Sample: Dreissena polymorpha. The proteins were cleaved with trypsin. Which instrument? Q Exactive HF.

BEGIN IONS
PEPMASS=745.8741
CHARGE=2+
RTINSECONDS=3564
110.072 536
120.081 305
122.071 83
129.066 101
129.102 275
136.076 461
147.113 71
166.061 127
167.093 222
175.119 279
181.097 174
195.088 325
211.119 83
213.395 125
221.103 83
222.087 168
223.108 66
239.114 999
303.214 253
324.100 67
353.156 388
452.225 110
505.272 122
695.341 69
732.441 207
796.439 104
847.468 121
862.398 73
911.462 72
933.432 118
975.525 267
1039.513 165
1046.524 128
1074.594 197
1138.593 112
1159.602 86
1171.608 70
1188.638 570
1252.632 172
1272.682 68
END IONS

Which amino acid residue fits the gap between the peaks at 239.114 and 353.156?
The gap amounts to 114.042; the matching residue is asparagine (N) at residue mass 114.043.

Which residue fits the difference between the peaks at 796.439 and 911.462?
They sit 115.023 apart, and that matches aspartate (D) (residue mass 115.027).

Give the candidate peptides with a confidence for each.
THNVQDLM(+15.99)TLFR
Certainty: 99%

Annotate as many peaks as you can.
b2 at 239.114; y10-CH4SO at 1188.638; imm H at 110.072; b3 at 353.156; imm F at 120.081; y1 at 175.119; y8-CH4SO at 975.525; y6-CH4SO at 732.441; y9-CH4SO at 1074.594; y10 at 1252.632; y8 at 1039.513; y7-CH4SO at 847.468; y9 at 1138.593; b4 at 452.225; y6 at 796.439; b2-H2O at 221.103; a2 at 211.119; y7 at 911.462

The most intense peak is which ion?
The signal at m/z 239.114 is annotated b2: the first 2 residues (TH), charge 1+.

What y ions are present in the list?
y1, y6, y7, y8, y9 and y10.

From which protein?
Peroxidasin (DPMN_039541, A0A9D4CW58), residues 196 to 207 (shared; other genes: 1).